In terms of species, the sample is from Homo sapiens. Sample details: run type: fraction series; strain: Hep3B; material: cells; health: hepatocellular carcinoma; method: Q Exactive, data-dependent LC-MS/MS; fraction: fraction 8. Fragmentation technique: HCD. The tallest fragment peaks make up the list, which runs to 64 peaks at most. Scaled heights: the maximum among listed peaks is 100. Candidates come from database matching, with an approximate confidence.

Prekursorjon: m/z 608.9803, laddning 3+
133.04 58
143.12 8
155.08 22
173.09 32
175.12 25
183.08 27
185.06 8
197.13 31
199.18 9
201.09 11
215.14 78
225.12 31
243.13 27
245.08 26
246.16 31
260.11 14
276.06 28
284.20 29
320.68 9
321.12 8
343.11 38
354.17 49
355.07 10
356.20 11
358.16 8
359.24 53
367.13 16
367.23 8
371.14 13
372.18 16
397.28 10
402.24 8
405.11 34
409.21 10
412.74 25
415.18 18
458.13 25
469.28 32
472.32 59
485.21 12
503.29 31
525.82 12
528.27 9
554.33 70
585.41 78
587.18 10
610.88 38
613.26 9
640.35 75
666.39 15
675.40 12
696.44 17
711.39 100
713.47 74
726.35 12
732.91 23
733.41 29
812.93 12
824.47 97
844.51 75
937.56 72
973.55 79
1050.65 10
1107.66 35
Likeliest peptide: EAC[+57.0215]DELGIILAHTNLR
ID confidence: firm, 99%
Not ruled out: n/a
Chemical formula: C77H129N23O26S | Precursor mass error: -0.5 ppm | Matched intensity: 63% | Protein match: Bifunctional purine biosynthesis protein ATIC (ATIC, P31939) | Position in protein: 573-588 | Precursor neutral mass: 1823.919 Da
Annotated peaks: {"y6": 711.39, "y7": 824.47, "internal EL-CO": 215.14, "y5": 640.35, "y8": 937.56, "y10++": 554.33, "Imm-C(cam)": 133.04, "b3-H2O": 343.11, "y11++": 610.88, "y10": 1107.66, "internal C[+57.0215]DE": 405.11, "y8++": 469.28, "a2": 173.09, "y4": 503.29, "internal EL-H2O": 225.12, "internal LGI": 284.20, "y13++ isotope": 733.41, "internal C[+57.0215]D": 276.06, "b2-H2O": 183.08, "internal EL": 243.13, "internal DE": 245.08, "b4-H2O": 458.13, "y1": 175.12, "y7++": 412.74, "y13++": 732.91, "internal DELG": 415.18, "y12-H2O++": 666.39, "y12++": 675.40, "y14++": 812.93, "y9++": 525.82, "y6++": 356.20, "b2": 201.09, "internal LGII": 397.28, "y9": 1050.65, "b5-H2O": 587.18, "y5++": 320.68, "internal DEL": 358.16, "y3": 402.24}